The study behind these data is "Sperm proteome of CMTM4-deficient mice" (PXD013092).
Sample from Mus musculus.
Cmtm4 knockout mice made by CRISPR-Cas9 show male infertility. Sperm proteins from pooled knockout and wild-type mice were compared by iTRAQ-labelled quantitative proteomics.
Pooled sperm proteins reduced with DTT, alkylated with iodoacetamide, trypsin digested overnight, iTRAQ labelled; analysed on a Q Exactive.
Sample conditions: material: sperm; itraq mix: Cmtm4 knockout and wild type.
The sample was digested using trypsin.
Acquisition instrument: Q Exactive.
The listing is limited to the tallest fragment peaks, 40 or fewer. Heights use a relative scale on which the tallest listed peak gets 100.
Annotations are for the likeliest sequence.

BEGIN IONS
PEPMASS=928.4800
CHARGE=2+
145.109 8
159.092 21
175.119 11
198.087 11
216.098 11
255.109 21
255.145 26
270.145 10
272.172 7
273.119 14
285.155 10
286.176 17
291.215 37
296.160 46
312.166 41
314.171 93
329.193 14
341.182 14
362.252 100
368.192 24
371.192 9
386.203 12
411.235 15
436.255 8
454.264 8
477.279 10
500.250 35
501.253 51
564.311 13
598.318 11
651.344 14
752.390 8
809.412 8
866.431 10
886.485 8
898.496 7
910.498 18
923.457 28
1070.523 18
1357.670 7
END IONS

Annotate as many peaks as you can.
ion	m/z
y1	291.215
y2	362.252
y3	477.279
y4	564.311
y5	651.344
y6	752.390
y7	809.412
y8	866.431
y9	923.457
y10	1070.523
y13	1357.670
b3	285.155
b4	386.203
b4-H2O	368.192
int(GGT-H2O)	198.087
int(GGT)	216.098
int(GNT-H2O)	255.109
int(GNT)	273.119
tag ion	145.109

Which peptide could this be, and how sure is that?
- LGNTISSLFGGGTSSDAK[+144.1021] (0.99)

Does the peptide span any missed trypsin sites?
It has none.

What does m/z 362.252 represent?
Assignment for m/z 362.252: y2, i.e. the last 2 residues (AK), charge 1+.

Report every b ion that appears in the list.
b3 and b4.

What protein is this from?
Hypoxia up-regulated protein 1 (Hyou1, Q9JKR6), residues 577 to 594.